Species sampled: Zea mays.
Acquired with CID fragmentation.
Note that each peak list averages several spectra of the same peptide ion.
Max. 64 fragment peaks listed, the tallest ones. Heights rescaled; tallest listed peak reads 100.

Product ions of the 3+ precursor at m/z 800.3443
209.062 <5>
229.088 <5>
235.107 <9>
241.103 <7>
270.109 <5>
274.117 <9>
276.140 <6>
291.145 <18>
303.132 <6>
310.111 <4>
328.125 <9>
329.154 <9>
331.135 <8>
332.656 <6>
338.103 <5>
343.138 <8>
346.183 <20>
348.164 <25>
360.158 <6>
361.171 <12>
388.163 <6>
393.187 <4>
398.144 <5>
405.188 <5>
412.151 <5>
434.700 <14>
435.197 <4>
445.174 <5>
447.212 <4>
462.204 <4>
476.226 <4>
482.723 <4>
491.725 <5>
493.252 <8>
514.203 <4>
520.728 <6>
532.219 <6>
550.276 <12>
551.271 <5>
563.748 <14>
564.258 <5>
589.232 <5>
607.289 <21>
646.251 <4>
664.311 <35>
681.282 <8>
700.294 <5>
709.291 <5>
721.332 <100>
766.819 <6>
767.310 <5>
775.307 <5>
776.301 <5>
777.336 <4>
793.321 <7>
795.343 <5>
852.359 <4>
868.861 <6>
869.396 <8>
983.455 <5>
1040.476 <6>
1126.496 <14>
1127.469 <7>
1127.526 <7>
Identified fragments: 346.183 is y(4), 493.252 is y(5) +F, 550.276 is y(6) +G, 607.289 is y(7) +G, 664.311 is y(8) +G, 332.656 is y(8)^2, 721.332 is y(9) +G, 361.171 is y(9)^2, 434.700 is y(10)^2 +F, 491.725 is y(12)^2 +GG, 563.748 is y(14)^2 +SG, 709.291 is y(17)^2 +SGF, 1126.496 is b(15), 329.154 is y(4)-NH3, 476.226 is y(5)-NH3, 700.294 is y(17)-H2O^2, 331.135 is b(4)-H2O, 388.163 is b(5)-H2O, 445.174 is b(6)-H2O, 589.232 is b(8)-H2O, 646.251 is b(9)-H2O, 793.321 is b(10)-H2O, 229.088 is internal GGGG, 235.107 is internal FS, 435.197 is y(10)^2 M+1, 551.271 is y(6) M+1, 564.258 is y(14)^2 M+1
Match: GSGFGGGSGFGGGSGFSGGGFGGGGFGGGR
Confidence in the match: 0.90
Modified residues: none | Formula: C103H139N33O35 | Intensity explained: 59% | Stretches of unproven order: G1-G13, S14-G15, S17-G18, G27-R30